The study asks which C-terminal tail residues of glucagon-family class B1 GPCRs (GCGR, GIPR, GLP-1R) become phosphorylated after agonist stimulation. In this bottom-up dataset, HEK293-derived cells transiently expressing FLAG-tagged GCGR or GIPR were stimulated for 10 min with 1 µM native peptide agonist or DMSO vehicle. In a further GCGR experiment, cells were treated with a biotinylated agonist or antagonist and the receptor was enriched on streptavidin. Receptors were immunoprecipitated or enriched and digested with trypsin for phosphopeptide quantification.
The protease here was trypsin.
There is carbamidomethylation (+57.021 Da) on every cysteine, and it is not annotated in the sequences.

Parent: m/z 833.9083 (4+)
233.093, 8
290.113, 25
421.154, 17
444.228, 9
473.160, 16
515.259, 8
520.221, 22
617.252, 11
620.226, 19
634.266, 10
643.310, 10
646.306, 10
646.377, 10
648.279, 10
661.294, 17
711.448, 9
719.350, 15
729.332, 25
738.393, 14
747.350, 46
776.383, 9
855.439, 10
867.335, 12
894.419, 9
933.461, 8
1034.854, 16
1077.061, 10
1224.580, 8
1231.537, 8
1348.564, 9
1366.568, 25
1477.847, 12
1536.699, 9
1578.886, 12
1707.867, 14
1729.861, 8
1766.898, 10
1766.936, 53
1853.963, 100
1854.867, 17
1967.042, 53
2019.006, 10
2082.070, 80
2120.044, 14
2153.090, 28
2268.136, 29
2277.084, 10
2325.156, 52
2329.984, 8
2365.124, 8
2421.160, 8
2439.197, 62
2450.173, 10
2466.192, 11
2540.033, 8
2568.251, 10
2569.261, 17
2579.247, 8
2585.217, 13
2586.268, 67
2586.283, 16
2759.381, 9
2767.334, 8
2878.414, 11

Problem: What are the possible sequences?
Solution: TMGMVNIFNGDADLSGMTWSHGLSVSKVLHK
Est. probability: 99%
Alternatives: n/a

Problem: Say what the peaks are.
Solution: 1853.96 y(17); 2082.07 y(19); 2439.20 y(23); 1766.94 y(16); 1967.04 y(18); 2325.16 y(22); 747.35 b(7); 2268.14 y(21); 2153.09 y(20); 290.11 b(3); 729.33 b(7)-H2O; 1366.57 b(13); 520.22 b(5); 2569.26 y(24)-NH3; 421.15 b(4); 2586.28 y(24); 719.35 a(7); 1578.89 y(14); 634.27 b(6); 646.38 y(12)^2+; 1077.06 y(20)^2+; 2568.25 y(24)-H2O; 894.42 b(8); 711.45 y(6); 1348.56 b(13)-H2O; 2421.16 y(23)-H2O; 233.09 b(2)

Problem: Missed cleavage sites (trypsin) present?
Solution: It contains 1, located after K27.

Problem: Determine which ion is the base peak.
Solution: The m/z 1853.963 peak is y(17), meaning the last 17 residues (SGMTWSHGLSVSKVLHK), charge 1+.